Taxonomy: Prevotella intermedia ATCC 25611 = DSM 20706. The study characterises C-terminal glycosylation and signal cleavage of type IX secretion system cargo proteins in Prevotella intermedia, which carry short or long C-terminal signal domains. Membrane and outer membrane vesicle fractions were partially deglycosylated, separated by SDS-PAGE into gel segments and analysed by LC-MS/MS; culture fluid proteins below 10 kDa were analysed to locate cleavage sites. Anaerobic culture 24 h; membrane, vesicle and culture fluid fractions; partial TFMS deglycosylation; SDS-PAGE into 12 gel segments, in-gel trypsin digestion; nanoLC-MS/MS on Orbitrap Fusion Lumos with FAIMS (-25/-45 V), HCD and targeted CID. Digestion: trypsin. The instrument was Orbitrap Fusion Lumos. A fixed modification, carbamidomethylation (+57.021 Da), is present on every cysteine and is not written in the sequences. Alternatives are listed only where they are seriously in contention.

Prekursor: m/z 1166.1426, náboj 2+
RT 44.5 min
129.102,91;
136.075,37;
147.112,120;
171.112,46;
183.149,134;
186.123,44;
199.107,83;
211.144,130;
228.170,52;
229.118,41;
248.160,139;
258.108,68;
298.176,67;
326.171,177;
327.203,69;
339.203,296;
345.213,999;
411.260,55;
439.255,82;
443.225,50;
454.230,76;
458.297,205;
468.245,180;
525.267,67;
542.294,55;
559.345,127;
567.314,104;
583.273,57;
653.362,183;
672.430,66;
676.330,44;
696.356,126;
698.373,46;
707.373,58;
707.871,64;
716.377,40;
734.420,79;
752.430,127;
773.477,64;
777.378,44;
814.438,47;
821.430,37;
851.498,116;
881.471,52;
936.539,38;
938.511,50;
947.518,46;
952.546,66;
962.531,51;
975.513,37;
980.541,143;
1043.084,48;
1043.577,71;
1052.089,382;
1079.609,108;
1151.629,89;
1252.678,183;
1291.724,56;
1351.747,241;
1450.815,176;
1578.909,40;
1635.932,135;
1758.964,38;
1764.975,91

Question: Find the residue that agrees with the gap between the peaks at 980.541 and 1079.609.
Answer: The gap amounts to 99.068; the matching residue is valine (V) at residue mass 99.068.

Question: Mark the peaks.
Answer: 147.112 y1; 248.160 y2; 345.213 y3; 458.297 y4; 559.345 y5; 672.430 y6; 773.477 y7; 936.539 y8; 1151.629 y10; 1252.678 y11; 1351.747 y12; 1450.815 y13; 1578.909 y14; 1635.932 y15; 1764.975 y16; 1052.089 y19²⁺; 229.118 b2; 326.171 b3; 439.255 b4; 567.314 b5; 696.356 b6; 881.471 b8; 980.541 b9; 1079.609 b10; 698.373 b13²⁺; 129.102 y1-H2O; 327.203 y3-H2O; 938.511 y17-NH3²⁺; 1043.084 y19-H2O²⁺; 1043.577 y19-NH3²⁺; 962.531 b9-H2O; 821.430 b15-H2O²⁺; 298.176 a3; 411.260 a4; 952.546 a9; 171.112 internal-PT-CO; 183.149 internal-PL-CO; 186.123 internal-GK; 199.107 internal-PT; 211.144 internal-PL; 228.170 internal-KV; 258.108 internal-QE; 339.203 internal-PLQ; 443.225 internal-QEGK; 454.230 internal-DPLQ; 468.245 internal-PLQE; 525.267 internal-PLQEG; 653.362 internal-PLQEGK; 136.075 Imm-Y

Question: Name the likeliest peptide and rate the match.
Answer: IDPLQEGKVVTNTYTLTLPTK
Confidence: firm